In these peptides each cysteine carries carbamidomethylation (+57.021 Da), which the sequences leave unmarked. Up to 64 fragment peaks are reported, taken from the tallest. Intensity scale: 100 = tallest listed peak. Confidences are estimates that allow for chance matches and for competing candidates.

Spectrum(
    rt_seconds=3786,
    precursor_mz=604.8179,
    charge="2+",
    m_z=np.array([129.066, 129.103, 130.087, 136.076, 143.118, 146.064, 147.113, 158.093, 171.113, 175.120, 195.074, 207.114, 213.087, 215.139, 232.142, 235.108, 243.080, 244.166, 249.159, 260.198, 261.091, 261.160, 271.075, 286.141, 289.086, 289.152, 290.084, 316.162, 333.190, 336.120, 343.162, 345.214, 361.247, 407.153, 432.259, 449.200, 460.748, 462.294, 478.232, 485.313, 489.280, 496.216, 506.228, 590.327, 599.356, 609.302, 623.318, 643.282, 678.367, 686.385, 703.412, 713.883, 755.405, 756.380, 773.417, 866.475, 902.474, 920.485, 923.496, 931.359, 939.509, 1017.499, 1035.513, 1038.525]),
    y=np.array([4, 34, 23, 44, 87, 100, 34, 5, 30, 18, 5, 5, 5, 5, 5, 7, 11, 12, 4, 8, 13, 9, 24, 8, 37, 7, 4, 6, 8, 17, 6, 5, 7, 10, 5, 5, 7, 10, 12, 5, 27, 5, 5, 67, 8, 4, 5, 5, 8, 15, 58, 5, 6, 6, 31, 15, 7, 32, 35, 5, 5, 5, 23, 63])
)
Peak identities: 175.120 -> y1 +R, 232.142 -> y2 +G, 333.190 -> y3 +T, 432.259 -> y4 +V, 489.280 -> y5 +G, 590.327 -> y6 +T, 703.412 -> y7 +I, 866.475 -> y8 +Y, 923.496 -> y9 +G, 1038.525 -> y10 +D, 171.113 -> b2 +AV, 286.141 -> b3 +D, 343.162 -> b4 +G, 506.228 -> b5 +Y, 158.093 -> y1-NH3, 316.162 -> y3-NH3, 686.385 -> y7-NH3, 143.118 -> a2, 478.232 -> a5, 215.139 -> internal-IT, 336.120 -> internal-DGY, 136.076 -> imm. Y
Possible peptides:
#1 AVDGYITGVTGR	99%
Mods: none
Calculated mass: 1207.6197 Da
Precursor mass error: +1.3 ppm
Residues whose order the peaks leave open: A1-V2

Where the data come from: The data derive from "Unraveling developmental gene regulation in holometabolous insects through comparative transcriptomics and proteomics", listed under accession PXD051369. Organism: Bombyx mori. Conditions of this sample: material: whole animal; time: pupa, day 3 post-pupation; stage: pupa. Enzyme: trypsin. Acquired on Orbitrap Exploris 480 with HCD.